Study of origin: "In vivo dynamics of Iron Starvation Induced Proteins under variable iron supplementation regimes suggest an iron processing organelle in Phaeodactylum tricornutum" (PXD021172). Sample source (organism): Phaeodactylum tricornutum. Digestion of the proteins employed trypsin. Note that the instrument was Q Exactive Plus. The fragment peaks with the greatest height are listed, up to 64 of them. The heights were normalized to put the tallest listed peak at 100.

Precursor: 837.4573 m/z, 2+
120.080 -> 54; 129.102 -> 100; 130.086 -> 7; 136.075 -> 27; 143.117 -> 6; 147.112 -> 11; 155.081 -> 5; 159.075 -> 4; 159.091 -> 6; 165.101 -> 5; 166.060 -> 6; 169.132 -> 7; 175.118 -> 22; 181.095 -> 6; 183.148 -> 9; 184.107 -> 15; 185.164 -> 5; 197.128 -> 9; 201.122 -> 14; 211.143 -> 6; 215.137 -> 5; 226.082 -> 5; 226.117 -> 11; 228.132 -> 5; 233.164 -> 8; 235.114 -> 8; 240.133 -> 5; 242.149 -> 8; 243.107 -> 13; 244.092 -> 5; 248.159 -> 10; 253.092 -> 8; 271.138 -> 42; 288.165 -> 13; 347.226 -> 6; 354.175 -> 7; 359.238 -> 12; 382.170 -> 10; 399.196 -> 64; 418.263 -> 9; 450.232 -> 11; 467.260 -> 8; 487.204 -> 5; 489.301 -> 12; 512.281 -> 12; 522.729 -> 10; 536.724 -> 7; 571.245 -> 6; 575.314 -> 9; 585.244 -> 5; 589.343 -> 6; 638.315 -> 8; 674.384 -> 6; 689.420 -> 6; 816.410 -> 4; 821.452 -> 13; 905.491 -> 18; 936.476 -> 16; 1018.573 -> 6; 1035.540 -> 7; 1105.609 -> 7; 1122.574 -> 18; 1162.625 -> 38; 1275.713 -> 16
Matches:
1. (cam)-VNQIGSISESIAAVTK | moderate, 70%
Observed mass: 1672.900 Da
Assignments: [(147.112, "y1"), (248.159, "y2"), (347.226, "y3"), (418.263, "y4"), (489.301, "y5"), (689.420, "y7"), (905.491, "y9"), (1018.573, "y10"), (1105.609, "y11"), (1162.625, "y12"), (1275.713, "y13"), (271.138, "b2"), (399.196, "b3"), (512.281, "b4"), (130.086, "y1-NH3"), (382.170, "b3-NH3"), (129.102, "a1"), (201.122, "int. SI"), (242.149, "int. QI"), (243.107, "int. NQ")]